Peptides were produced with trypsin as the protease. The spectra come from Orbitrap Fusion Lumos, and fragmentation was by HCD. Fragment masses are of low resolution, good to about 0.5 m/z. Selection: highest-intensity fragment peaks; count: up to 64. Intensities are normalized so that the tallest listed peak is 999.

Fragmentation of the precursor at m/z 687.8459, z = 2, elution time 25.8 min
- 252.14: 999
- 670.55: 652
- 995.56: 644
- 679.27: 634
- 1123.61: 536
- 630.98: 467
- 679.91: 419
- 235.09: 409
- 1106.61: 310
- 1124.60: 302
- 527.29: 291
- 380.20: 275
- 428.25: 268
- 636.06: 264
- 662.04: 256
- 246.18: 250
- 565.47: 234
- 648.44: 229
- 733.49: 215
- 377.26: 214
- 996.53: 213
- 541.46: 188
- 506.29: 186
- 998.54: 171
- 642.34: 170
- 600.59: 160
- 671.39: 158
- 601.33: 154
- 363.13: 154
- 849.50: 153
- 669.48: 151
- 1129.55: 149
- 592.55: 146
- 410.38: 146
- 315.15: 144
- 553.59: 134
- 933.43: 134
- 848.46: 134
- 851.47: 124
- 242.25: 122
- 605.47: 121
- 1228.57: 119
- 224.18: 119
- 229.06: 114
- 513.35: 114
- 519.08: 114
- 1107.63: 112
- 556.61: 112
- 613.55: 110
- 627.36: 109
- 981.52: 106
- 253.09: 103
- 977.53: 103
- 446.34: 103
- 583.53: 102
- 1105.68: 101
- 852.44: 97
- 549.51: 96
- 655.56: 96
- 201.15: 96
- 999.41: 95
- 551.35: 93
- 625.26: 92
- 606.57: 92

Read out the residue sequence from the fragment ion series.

For the precursor at m/z 687.8459 in charge state 2+, the neutral mass is 1373.677 Da.

Reading the y ions from the C-terminus, with water plus a proton (19.018) as the start:
y2 246.18: +227.16 = a gap (could be A + R, or K/Q + V, or L/I + N, in either order)
y3 377.26: +131.08 = M
y4 506.29: +129.03 = E
y5 605.47: +99.18 = V
y6 733.49: +128.02 = K/Q
y7 848.46: +114.97 = D
y8 995.56: +147.10 = F
y9 1123.61: +128.05 = K/Q
Remainder from the last y ion to MH+: 251.07 = a gap (could be H + N, in either order)

In the b series, reading runs from the N-terminus and begins at a proton (1.007):
b2 252.14: +251.13 = a gap (could be H + N, in either order)
b3 380.20: +128.06 = K/Q
b4 527.29: +147.09 = F
b5 642.34: +115.05 = D
b 998.54: +356.20 = a stretch that the mass alone does not identify
b 1129.55: +131.01 = M
b 1228.57: +99.02 = V
Subtract the last b ion from the whole peptide (MH+, less water): 128.10 = K/Q

Together the steps give [gap 251.13](K/Q)FD(K/Q)VEMV(K/Q), with each open stretch written as its mass.

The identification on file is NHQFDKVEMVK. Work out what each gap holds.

NH accounts for the 251.13 gap (calc. 251.102).
Whole peptide: calculated 1373.676 Da, measured 1373.677.

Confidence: 99%
Assignments: 224.18 = a2+ | 235.09 = b2-NH3+ | 246.18 = y2+ | 252.14 = b2+ | 363.13 = b3-NH3+ | 377.26 = y3+ | 380.20 = b3+ | 506.29 = y4+ | 527.29 = b4+ | 565.47 = b9++ | 605.47 = y5+ | 625.26 = b5-NH3+ | 630.98 = y10++ | 642.34 = b5+ | 679.27 = precursor-H2O++ | 733.49 = y6+ | 848.46 = y7+ | 851.47 = b7-H2O+ | 977.53 = y8-H2O+ | 981.52 = b8-NH3+ | 995.56 = y8+ | 996.53 = y8+ 13C | 998.54 = b8+ | 999.41 = b8+ 13C | 1106.61 = y9-NH3+ | 1107.63 = y9-NH3+ 13C | 1123.61 = y9+ | 1124.60 = y9+ 13C | 1129.55 = b9+ | 1228.57 = b10+